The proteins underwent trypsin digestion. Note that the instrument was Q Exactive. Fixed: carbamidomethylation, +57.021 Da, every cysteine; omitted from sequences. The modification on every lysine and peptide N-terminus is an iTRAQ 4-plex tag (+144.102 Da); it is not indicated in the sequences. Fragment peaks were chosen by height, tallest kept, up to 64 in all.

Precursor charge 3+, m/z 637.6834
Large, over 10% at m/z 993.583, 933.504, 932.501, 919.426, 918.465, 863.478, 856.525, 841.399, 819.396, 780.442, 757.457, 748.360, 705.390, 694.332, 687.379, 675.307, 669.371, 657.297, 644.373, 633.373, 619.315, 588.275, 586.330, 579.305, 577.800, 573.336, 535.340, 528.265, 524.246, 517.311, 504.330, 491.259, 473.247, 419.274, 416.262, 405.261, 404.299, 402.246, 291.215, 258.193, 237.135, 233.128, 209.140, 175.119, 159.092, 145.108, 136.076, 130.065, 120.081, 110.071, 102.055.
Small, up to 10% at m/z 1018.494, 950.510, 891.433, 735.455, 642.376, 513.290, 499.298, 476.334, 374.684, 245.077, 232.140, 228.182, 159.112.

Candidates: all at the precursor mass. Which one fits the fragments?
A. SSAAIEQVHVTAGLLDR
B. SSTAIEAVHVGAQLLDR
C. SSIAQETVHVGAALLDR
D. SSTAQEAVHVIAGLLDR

D (SSTAQEAVHVIAGLLDR). Matched b and y fragment ions: 5 for A, 4 for B, 2 for C and 14 for D.

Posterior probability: 99%
Ions assigned:
102.055	Imm-E
110.071	Imm-H
145.108	cleaved tag
175.119	y1
232.140	b1
473.247	b4-H2O
491.259	b4
528.265	b9²⁺
573.336	y5
577.800	b10²⁺
619.315	b5
644.373	y6
748.360	b6
757.457	y7
819.396	b7
856.525	y8
918.465	b8
993.583	y9